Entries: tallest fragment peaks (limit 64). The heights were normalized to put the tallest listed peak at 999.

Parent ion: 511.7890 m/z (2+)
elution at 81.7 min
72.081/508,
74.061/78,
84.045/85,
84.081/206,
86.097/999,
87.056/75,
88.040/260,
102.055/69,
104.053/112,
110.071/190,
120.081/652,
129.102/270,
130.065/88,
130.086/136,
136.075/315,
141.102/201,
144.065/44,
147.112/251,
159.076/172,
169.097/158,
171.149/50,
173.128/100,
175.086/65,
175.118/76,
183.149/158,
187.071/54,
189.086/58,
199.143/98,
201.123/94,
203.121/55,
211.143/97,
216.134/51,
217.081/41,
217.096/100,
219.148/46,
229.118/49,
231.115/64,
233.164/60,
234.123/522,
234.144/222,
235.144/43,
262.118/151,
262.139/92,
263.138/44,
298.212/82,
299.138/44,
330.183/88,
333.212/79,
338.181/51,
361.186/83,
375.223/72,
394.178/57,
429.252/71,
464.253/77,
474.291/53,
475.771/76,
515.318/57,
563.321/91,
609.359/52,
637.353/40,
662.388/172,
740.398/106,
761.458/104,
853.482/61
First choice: NFVVVMVSK 0.99
Modifications: none; Elemental formula: C47H79N11O12S; Monoisotopic mass: 1021.5630 Da; Precursor error: +0.4 ppm; Backbone bonds with an ion: 7 of 8; From protein: UV excision repair protein RAD23 (RAD23A, A0A671XQR5); Species: Sparus aurata; Order not fixed by the main ion series: N1-F2
Peak labels:
72.081/508 "imm V",
74.061/78 "none",
84.045/85 "none",
84.081/206 "imm K-NH3",
86.097/999 "none",
87.056/75 "a(1)+",
88.040/260 "none",
102.055/69 "none",
104.053/112 "imm M",
110.071/190 "none",
120.081/652 "imm F",
129.102/270 "y(1)-H2O+",
130.065/88 "none",
130.086/136 "y(1)-NH3+",
136.075/315 "none",
141.102/201 "none",
144.065/44 "none",
147.112/251 "y(1)+",
159.076/172 "none",
169.097/158 "none",
171.149/50 "none",
173.128/100 "none",
175.086/65 "none",
175.118/76 "none",
183.149/158 "none",
187.071/54 "none",
189.086/58 "none",
199.143/98 "none",
201.123/94 "none",
203.121/55 "none",
211.143/97 "none",
216.134/51 "y(2)-H2O+",
217.081/41 "none",
217.096/100 "none",
219.148/46 "none",
229.118/49 "none",
231.115/64 "none",
233.164/60 "none",
234.123/522 "a(2)+",
234.144/222 "y(2)+",
235.144/43 "none",
262.118/151 "b(2)+",
262.139/92 "none",
263.138/44 "none",
298.212/82 "internal VVV",
299.138/44 "none",
330.183/88 "internal VVM",
333.212/79 "y(3)+",
338.181/51 "none",
361.186/83 "b(3)+",
375.223/72 "none",
394.178/57 "none",
429.252/71 "internal VVVM",
464.253/77 "y(4)+",
474.291/53 "none",
475.771/76 "none",
515.318/57 "none",
563.321/91 "y(5)+",
609.359/52 "none",
637.353/40 "none",
662.388/172 "y(6)+",
740.398/106 "none",
761.458/104 "y(7)+",
853.482/61 "none"

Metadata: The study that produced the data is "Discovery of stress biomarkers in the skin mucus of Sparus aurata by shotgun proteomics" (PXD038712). The biological material was derived from Sparus aurata. Recorded for this sample: material: skin mucus; treatment: hypoxia. Digestion: trypsin. The instrument used was Q Exactive.